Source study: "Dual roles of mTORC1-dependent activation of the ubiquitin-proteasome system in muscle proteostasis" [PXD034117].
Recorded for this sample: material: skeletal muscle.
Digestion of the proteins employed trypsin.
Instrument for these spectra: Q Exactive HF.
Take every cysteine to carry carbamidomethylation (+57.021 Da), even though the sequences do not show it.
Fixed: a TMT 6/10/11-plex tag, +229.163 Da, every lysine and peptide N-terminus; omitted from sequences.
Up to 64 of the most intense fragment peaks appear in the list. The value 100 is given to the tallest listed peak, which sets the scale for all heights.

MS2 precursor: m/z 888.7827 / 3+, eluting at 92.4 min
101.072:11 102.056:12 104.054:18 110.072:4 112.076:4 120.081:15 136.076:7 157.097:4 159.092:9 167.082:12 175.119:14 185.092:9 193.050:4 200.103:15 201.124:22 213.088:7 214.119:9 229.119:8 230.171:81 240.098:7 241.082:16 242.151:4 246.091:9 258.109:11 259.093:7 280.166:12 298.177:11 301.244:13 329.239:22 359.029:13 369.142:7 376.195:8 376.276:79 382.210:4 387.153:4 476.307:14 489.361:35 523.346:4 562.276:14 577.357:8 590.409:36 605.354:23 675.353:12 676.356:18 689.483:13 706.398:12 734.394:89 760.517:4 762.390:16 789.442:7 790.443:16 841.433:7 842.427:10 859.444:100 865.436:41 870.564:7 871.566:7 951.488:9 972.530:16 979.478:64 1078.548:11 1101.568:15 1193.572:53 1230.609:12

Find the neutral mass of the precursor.
2663.326 Da, calculated as (m/z − 1.00728) × 3.

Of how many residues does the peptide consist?
It contains 20 residues.

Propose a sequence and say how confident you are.
VFEEMNVDLQEELPSLWNSR
How sure: confident, 99%

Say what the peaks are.
175.119	y1
376.195	y3
562.276	y4
675.353	y5
762.390	y6
859.444	y7
972.530	y8
1101.568	y9
1230.609	y10
329.239	b1
476.307	b2
605.354	b3
734.394	b4
865.436	b5
979.478	b6
1078.548	b7
1193.572	b8
841.433	y7-H2O
301.244	a1
577.357	a3
706.398	a4
951.488	a6
157.097	int PS-CO
167.082	int PS-H2O
185.092	int PS
201.124	int SL
214.119	int NV
229.119	int DL
240.098	int QE-H2O
241.082	int EE-H2O
242.151	int LQ
246.091	int MN
258.109	int QE
259.093	int EE
280.166	int LPS-H2O
298.177	int LPS
369.142	int QEE-H2O
387.153	int QEE
101.072	immonium Q
102.056	immonium E
104.054	immonium M
120.081	immonium F
159.092	immonium W
230.171	intact tag

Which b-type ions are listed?
b1, b2, b3, b4, b5, b6, b7 and b8.

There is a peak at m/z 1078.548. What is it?
m/z 1078.548 corresponds to b7, i.e. the first 7 residues (VFEEMNV), charge 1+.

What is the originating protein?
Myc box-dependent-interacting protein 1 (Bin1, O08539), residues 215 to 234.